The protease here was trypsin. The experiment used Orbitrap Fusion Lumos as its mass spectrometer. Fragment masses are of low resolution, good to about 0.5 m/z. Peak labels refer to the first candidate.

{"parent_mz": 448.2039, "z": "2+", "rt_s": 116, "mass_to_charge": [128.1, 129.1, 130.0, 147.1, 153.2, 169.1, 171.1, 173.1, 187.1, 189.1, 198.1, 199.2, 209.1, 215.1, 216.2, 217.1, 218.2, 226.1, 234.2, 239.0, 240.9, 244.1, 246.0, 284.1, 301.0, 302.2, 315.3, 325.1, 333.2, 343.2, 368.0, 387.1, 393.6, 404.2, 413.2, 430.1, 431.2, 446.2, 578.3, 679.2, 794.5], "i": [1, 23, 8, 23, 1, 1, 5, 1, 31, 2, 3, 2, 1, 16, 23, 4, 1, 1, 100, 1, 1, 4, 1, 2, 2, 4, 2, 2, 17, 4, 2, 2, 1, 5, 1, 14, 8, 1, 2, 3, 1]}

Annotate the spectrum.
147.1: y1, 234.2: y2, 129.1: y1-H2O, 216.2: y2-H2O

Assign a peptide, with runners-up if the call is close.
TDTSQESK
Assignment confidence: probable, 85%
Could also be: DTTEQSSK [outside chance, 15%]

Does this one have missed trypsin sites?
Missed cleavages: none.

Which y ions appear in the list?
y1 and y2.

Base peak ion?
The signal at m/z 234.2 is annotated y2: the last 2 residues (SK), charge 1+.